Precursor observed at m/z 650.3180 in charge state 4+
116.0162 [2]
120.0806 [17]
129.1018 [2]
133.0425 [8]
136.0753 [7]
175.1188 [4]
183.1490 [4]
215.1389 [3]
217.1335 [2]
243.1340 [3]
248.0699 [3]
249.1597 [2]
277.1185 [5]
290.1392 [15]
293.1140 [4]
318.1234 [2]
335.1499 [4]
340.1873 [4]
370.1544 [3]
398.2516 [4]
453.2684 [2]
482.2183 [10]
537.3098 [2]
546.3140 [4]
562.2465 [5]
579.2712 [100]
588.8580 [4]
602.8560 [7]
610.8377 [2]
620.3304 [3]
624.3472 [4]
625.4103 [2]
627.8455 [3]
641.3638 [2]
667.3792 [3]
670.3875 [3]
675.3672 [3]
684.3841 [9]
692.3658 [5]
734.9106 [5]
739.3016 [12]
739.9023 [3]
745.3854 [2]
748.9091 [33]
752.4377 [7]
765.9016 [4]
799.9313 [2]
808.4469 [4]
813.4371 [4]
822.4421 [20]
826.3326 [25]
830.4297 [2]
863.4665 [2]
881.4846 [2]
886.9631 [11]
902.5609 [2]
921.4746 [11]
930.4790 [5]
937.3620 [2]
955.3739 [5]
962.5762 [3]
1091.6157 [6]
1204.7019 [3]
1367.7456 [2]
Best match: LGARPEKPIEIYEFESC[Carbamidomethyl]PFC[Carbamidomethyl]R - 99%
Monoisotopic mass: 2597.2407 Da
Mass error: +0.9 ppm
Bonds covered: 15 of 20
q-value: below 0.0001
Neutral mass: 2597.243 Da
Residues whose order the peaks leave open: L1-R4, P5-E6, P8-I9
Peak assignments: y4 at 579.2712 | b13^2 at 748.9091 | y6 at 826.3326 | b14^2 at 822.4421 | F immonium at 120.0806 | y4^2 at 290.1392 | y5 at 739.3016 | b15^2 at 886.9631 | b16-18^2 at 921.4746 | y3 at 482.2183 | b12^2 at 684.3841 | C(cam) immonium at 133.0425 | b11^2 at 602.8560 | b7 at 752.4377 | Y immonium at 136.0753 | b10 at 1091.6157 | b16^2 at 930.4790 | y7 at 955.3739 | int. EF at 277.1185 | y4-17 at 562.2465 | y1 at 175.1188 | b10^2 at 546.3140 | b14-18^2 at 813.4371 | int. PIE at 340.1873 | b4 at 398.2516 | y2 at 335.1499 | b6 at 624.3472 | int. YE at 293.1140 | y5^2 at 370.1544 | b9 at 962.5762 | int. IE at 243.1340 | b11 at 1204.7019 | int. IE-28 at 215.1389 | int. SC[Carbamidomethyl] at 248.0699 | b13-18^2 at 739.9023 | y2-17 at 318.1234 | int. PIEI at 453.2684 | y7-18 at 937.3620 | b10-18^2 at 537.3098

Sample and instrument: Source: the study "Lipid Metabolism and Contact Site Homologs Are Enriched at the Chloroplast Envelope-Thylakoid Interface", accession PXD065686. The material is from Lathyrus oleraceus. Recorded for this sample: material: chloroplast membrane fraction; extract: sucrose gradient membrane fraction, in-gel tryptic digest. The digest was prepared with trypsin. Instrument for these spectra: Orbitrap Eclipse.